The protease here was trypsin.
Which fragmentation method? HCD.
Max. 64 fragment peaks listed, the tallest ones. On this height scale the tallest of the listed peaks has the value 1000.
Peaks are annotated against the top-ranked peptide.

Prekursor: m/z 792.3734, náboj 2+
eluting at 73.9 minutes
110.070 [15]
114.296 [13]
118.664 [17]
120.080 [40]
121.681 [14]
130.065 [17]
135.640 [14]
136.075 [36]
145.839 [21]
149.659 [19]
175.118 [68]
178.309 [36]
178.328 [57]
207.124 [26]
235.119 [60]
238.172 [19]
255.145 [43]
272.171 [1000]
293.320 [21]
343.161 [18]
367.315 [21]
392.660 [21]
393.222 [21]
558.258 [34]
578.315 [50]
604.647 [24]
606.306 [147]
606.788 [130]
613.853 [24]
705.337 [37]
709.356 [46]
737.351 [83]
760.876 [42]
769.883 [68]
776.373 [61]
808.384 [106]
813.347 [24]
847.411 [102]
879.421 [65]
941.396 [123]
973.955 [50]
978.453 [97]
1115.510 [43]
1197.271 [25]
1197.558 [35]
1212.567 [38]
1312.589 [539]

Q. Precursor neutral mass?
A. A neutral mass of 1582.732 Da follows from (m/z − 1.00728) × 2.

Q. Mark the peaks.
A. 110.070: imm H | 120.080: imm F | 175.118: y1 | 207.124: internal PH-CO | 235.119: internal PH | 255.145: y2-NH3 | 272.171: y2 | 558.258: y10++ | 578.315: a5 | 606.306: b5 | 606.788: y11++ | 705.337: y6 | 709.356: a6 | 737.351: b6 | 776.373: y7 | 808.384: b7 | 847.411: y8 | 879.421: b8 | 978.453: y9 | 1115.510: y10 | 1197.558: b11 | 1212.567: y11 | 1312.589: b12

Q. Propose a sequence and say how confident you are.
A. [Gln->pyro-Glu]-QFLPHMAAGFNDPR
How sure: 0.99

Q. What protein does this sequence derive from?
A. Saccharopine dehydrogenase [NADP(+), L-glutamate-forming] (FGENESH: predicted gene_9.489, A0A0K3CKT5, Rhodotorula toruloides), residues 167 to 180; the same sequence is also encoded elsewhere (other genes: 3).

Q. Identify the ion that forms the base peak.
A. m/z 272.171 corresponds to y2, i.e. the last 2 residues (PR), charge 1+.

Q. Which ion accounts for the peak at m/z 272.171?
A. The ion y2 accounts for m/z 272.171: the last 2 residues (PR), charge 1+.

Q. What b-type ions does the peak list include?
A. b5, b6, b7, b8, b11 and b12.